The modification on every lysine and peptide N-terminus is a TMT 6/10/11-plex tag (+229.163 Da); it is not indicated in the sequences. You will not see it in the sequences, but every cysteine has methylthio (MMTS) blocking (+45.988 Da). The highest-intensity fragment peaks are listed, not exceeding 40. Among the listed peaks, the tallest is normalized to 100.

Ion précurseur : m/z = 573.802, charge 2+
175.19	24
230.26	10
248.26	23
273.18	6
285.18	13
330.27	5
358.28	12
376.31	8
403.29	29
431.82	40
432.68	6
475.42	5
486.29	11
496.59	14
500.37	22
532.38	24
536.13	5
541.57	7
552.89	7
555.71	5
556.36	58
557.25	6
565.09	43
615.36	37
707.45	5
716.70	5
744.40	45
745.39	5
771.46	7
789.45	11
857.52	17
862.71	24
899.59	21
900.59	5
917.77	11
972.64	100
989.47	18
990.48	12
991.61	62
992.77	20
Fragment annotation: 175.19 is y1 +R; 403.29 is y3 +LD; 532.38 is y4 +E; 789.45 is y6 +QE; 358.28 is b1 +Q; 486.29 is b2 +Q; 615.36 is b3 +E; 744.40 is b4 +E; 857.52 is b5 +L; 972.64 is b6 +D; 273.18 is y2-NH3; 771.46 is y6-H2O; 330.27 is a1; 565.09 is parent-H2O^2; 745.39 is b4+i
Candidate sequences:
  QQEELDR - 0.99
Molecular formula: C44[13C]4H80N13[15N]O18 | Intensity explained: 48% | Species: Homo sapiens | Order taken from the database: none

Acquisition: The biological source of the sample is Homo sapiens. Conditions of this sample: material: decellularised tumour scaffold; clinical group: myxoid liposarcoma. Proteolysis: trypsin. Instrument: Orbitrap Fusion, CID. Fragment m/z values are accurate only to about 0.5.